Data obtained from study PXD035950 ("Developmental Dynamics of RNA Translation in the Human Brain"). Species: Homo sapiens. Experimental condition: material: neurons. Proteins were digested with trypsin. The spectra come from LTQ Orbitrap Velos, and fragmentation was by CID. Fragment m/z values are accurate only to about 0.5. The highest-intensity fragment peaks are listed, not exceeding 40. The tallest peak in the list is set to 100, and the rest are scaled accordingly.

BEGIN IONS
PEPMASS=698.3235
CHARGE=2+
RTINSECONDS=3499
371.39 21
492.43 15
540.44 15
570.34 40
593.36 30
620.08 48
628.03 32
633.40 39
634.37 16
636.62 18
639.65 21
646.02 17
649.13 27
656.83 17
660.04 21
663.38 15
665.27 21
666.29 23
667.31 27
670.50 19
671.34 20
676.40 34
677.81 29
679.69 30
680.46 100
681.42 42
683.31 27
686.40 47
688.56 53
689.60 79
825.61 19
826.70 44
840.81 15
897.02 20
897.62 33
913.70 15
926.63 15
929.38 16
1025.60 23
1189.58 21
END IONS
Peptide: ADALQAGASQFETS
Match confidence: likely, 65%
Lower-ranked matches: something unlisted [unlikely, 35%]
Annotated peaks:
371.39,b(4)
570.34,b(6)
670.50,a(8)
680.46,b(8)-18 or y(6)-18
689.60,prec-18^2
826.70,y(8)
897.62,y(9)
913.70,b(10)
1025.60,y(10)
1189.58,b(12)